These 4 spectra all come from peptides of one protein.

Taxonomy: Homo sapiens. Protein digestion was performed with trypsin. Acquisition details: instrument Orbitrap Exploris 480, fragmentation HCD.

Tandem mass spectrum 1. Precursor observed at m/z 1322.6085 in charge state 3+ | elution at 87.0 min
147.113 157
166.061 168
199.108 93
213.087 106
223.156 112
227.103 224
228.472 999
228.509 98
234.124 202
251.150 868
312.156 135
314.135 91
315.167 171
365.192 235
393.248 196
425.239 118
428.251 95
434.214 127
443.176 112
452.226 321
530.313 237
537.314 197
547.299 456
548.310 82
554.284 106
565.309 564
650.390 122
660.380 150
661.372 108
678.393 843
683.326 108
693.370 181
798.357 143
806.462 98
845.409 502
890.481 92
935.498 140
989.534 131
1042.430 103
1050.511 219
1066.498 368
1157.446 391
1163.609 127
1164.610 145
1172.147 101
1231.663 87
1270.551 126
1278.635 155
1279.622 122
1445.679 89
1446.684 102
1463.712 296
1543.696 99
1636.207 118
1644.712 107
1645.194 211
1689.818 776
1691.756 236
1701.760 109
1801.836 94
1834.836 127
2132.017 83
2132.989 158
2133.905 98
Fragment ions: {"b2": 251.15, "b6": 678.39, "y14": 1689.82, "b5": 565.31, "y14^2": 845.41, "b5-H2O": 547.30, "y18^2": 1066.50, "b4": 452.23, "y12": 1463.71, "y4": 530.31, "b3": 365.19, "int PE": 227.10, "y8": 1050.51, "a5": 537.31, "y3": 393.25, "y5": 693.37, "int NSI": 315.17, "y1": 147.11, "y10": 1278.64, "b6-H2O": 660.38, "y9+i": 1164.61, "y7": 935.50, "int PDV": 312.16, "b9": 989.53, "b16": 1834.84, "b4-H2O": 434.21, "y9": 1163.61, "int IPDV": 425.24, "y28-NH3^2": 1636.21, "a2": 223.16, "int PESE": 443.18, "b6-NH3": 661.37, "int PDVLEE": 683.33, "y28^2": 1644.71, "int PDVLE": 554.28, "int PD": 213.09, "y12-NH3": 1446.68, "y6": 806.46, "int NSII": 428.25, "y15-NH3": 1801.84, "int PE-CO": 199.11, "b8": 890.48, "int PES": 314.14, "b11": 1231.66}
Candidates, best first:
  LHNSIIPDVLEEDEDDPESEPEGQDIDELYHFVK, probability 99%

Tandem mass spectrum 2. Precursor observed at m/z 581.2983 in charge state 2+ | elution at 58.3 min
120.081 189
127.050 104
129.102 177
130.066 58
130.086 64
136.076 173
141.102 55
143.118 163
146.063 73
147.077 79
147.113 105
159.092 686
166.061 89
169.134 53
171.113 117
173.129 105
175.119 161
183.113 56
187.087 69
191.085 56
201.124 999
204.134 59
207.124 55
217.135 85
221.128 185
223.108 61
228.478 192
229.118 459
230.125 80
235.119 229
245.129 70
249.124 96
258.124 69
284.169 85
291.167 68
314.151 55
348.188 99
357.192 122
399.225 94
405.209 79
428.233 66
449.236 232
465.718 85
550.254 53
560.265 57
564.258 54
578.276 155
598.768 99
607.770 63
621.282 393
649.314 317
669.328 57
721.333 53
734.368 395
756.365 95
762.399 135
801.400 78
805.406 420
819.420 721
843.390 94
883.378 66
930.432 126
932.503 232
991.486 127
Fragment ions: {"Imm-W": 159.09, "y7": 805.41, "y6": 734.37, "y5": 621.28, "a2": 143.12, "y1": 175.12, "y8": 991.49, "b3": 357.19, "b2": 171.11, "y3": 405.21, "b4": 428.23}
Candidates, best first:
  GLWAISETER, probability 99%
Likely interfering peptide: DIIGLAETGSGK (2+), giving y1 147.11, y2 204.13, b2 229.12, y3 291.17, y4 348.19, b4 399.23, y5 449.24, y6 578.28, y7 649.31, y8 762.40, y9 819.42, y10 932.50

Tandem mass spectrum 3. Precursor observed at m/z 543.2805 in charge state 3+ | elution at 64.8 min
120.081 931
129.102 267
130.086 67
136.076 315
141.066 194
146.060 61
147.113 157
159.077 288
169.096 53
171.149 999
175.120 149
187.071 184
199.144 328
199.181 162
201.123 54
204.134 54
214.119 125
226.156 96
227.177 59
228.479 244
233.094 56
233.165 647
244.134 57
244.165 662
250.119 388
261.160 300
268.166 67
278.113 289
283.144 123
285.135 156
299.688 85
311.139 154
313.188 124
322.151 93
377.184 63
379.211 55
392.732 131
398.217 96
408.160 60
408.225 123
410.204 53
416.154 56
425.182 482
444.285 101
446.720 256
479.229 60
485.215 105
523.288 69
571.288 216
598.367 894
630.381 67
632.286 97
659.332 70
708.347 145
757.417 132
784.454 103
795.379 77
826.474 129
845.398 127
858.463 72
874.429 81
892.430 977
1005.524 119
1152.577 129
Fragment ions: {"a2": 171.15, "y8": 892.43, "Imm-F": 120.08, "int NYF": 425.18, "int NY-CO": 250.12, "b2": 199.14, "Imm-Y": 136.08, "y3": 261.16, "int NY": 278.11, "y1-H2O": 129.10, "y8^2": 446.72, "y5": 571.29, "y1": 147.11, "int YF": 311.14, "y6": 708.35, "y10": 1152.58, "int VN": 214.12, "b3": 313.19, "int YF-CO": 283.14, "y4": 408.23, "y9": 1005.52, "int PSHY": 485.22, "int PSHYF": 632.29, "int PSH": 322.15, "y8-H2O": 874.43, "y7": 795.38, "y1-NH3": 130.09, "int VNY": 377.18, "y3-NH3": 244.13, "y2": 204.13}
Candidates, best first:
  VVNYFIPSHYFGGK, probability 99%

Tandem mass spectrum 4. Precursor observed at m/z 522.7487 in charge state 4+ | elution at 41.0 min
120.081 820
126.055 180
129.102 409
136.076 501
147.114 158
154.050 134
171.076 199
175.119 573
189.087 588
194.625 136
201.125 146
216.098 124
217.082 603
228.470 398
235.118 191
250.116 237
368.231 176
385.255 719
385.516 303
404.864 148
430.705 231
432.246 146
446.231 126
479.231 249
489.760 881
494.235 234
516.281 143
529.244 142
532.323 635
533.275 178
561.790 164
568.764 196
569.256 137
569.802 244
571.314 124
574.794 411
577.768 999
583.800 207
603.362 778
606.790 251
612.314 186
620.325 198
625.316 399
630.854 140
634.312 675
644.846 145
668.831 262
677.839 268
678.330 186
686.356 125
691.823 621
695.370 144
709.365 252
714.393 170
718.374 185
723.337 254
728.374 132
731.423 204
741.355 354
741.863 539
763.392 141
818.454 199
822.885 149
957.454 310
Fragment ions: {"y10^2": 577.77, "y11^2": 634.31, "y12^2": 691.82, "b2": 217.08, "a2": 189.09, "y1": 175.12, "y13^2+i": 741.86, "Imm-Y": 136.08, "y13^2": 741.36, "y10^3": 385.52, "y10-H2O^2": 568.76, "y14^2": 822.89, "y9^2": 529.24, "y10-NH3^2": 569.26, "y3^2": 194.63}
Candidates, best first:
  SELNYVDIPHSNSEDGRR, probability 99%

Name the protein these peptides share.
E3 ubiquitin-protein ligase SHPRH (SHPRH, Q149N8).